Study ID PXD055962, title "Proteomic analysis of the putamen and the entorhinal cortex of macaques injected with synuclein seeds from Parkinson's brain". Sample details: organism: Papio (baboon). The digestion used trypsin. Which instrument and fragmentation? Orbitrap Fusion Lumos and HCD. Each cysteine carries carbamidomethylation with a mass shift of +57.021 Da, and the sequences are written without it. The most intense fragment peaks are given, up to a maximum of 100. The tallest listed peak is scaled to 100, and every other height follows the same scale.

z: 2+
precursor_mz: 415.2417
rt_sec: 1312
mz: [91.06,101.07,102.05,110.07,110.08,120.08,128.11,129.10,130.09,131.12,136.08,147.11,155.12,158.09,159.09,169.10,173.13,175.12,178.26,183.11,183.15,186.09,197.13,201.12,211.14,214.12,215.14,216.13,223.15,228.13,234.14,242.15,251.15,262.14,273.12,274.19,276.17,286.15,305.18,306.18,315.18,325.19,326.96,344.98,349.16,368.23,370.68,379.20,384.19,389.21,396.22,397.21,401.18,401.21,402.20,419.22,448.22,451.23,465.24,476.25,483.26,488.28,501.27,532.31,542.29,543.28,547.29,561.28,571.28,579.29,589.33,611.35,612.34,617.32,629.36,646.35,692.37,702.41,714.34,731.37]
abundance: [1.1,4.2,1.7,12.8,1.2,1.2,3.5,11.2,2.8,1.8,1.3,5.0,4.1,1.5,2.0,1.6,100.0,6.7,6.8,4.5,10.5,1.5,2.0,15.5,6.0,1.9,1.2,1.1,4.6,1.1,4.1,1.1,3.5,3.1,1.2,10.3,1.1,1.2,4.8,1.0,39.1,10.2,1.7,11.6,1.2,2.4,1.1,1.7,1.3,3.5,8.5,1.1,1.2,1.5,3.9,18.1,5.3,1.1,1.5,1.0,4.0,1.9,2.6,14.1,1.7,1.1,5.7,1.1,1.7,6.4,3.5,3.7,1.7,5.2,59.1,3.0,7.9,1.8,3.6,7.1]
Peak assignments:
mz,ion
147.11,y1
234.14,y2
305.18,y3
419.22,y4
532.31,y5
629.36,y6
315.18,y6²⁺
201.12,b2
129.10,y1-H2O
130.09,y1-NH3
216.13,y2-H2O
401.21,y4-H2O
402.20,y4-NH3
611.35,y6-H2O
612.34,y6-NH3
306.18,y6-H2O²⁺
183.11,b2-H2O
173.13,a2
158.09,internal NA-CO
183.15,internal PL-CO
186.09,internal NA
197.13,internal VP
211.14,internal PL
228.13,internal LN
273.12,internal NAS
325.19,internal PLN
396.22,internal PLNA
483.26,internal PLNAS
ID: TVPLNASK (0.99)
Matched intensity: 67%
Cleavages seen: 6 of 7
Observed mass: 828.469 Da
Residues whose order the peaks leave open: T1-V2
Probably co-isolated: VNEVDVR (2+, m/z 415.72): y1 175.12, b2 214.12, y2 274.19, y3 389.21, y4 488.28, y5 617.32, y6 731.37